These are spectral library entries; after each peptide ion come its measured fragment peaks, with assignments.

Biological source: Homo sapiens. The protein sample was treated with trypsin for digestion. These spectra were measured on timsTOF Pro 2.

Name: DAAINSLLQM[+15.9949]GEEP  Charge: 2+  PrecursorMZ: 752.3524
244.133 6
258.124 7
463.150 8
471.670 6
514.225 7
545.319 10
546.220 7
572.269 12 b6
575.245 8
578.225 9
586.277 6
591.188 8
606.301 8
611.279 6
622.316 7
629.850 9
661.317 7
668.323 17 b7-NH3
685.343 6 b7
686.385 10
688.274 18
689.857 6
701.387 9
705.305 12
708.332 6
711.302 13
723.348 6
733.810 12
757.349 9
775.388 10
781.410 8 b8-NH3
798.421 18 b8
806.420 11
817.371 6
843.339 7
856.447 6
862.465 9
869.419 15
886.438 7
889.415 14
925.627 8
926.488 10 b9
946.456 6
956.409 6
962.501 7
986.480 7
998.468 7
1015.461 12
1019.459 10 y9
1065.560 8
1074.527 6
1130.539 7 b11
1224.533 6
1241.677 10
1259.568 17 b12
1262.547 7
1388.613 16 b13
1484.676 9
1502.689 50
1505.734 100
1648.740 9
1677.881 7
1730.662 8
1751.846 9
Probability correct: 0.99

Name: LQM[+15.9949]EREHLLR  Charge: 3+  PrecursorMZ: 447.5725
280.142 4
288.204 7 y2
336.431 5
370.208 4
384.159 4
401.291 5 y3
402.187 7 b6++
412.249 17 y6++
459.886 4
464.734 4
468.286 5
474.235 5
477.272 4
479.231 4
489.270 4
510.617 4
518.287 29 y8-CH4SO++
518.763 4
521.299 4
530.237 3
534.270 6
538.340 7 y4
550.285 12 y8++
550.786 20
566.294 9
568.294 8
574.296 6
581.229 5
586.317 16
588.293 12
598.289 5
607.302 7
610.266 7
639.287 3
645.291 23
655.244 4
667.383 14 y5
674.400 4
675.329 3
681.370 7
691.331 3
709.427 6
722.306 4
755.406 4
792.316 3
799.477 5
816.426 3
858.084 4
859.413 4
878.459 4
961.509 6
989.418 3
992.494 7
1008.539 6
1018.534 15
1026.515 3
1075.958 8
1078.570 20
1118.615 7
1146.600 31
1163.621 100 y9-CH4SO
1210.587 10 y9-NH3
1227.649 57 y9
1396.636 6
Probability correct: 0.99

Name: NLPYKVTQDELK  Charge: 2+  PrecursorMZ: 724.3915
383.195 2
389.219 2 internal-PYK
423.163 2
470.257 2
471.197 2
504.263 2 y4
548.828 2
570.302 4
577.308 2
592.345 2
603.209 2
610.629 2
626.827 2
653.808 2
671.351 2
680.344 2
683.406 3
685.385 2
694.438 2
701.345 2
710.348 3
722.342 2
726.979 2
733.372 12 y6
767.428 5
798.394 2
813.316 2
824.396 2
832.430 8 y7
833.428 15
877.489 3
886.612 2
892.461 2
895.428 2
944.470 2
947.741 2
960.515 13 y8
980.501 3
983.556 2
996.491 7
1009.526 4
1012.542 2
1026.522 2
1042.456 2
1043.546 2
1074.503 2
1113.514 4
1123.600 10 y9
1126.620 3
1184.628 4
1188.575 6 b10
1190.601 2
1220.651 53 y10
1263.645 9
1265.678 2
1316.718 5 y11-NH3
1333.722 4 y11
1343.718 5
1370.765 3
1402.685 4
1412.737 5
1430.784 15
1447.765 100 parent
1450.795 20
Probability correct: 0.99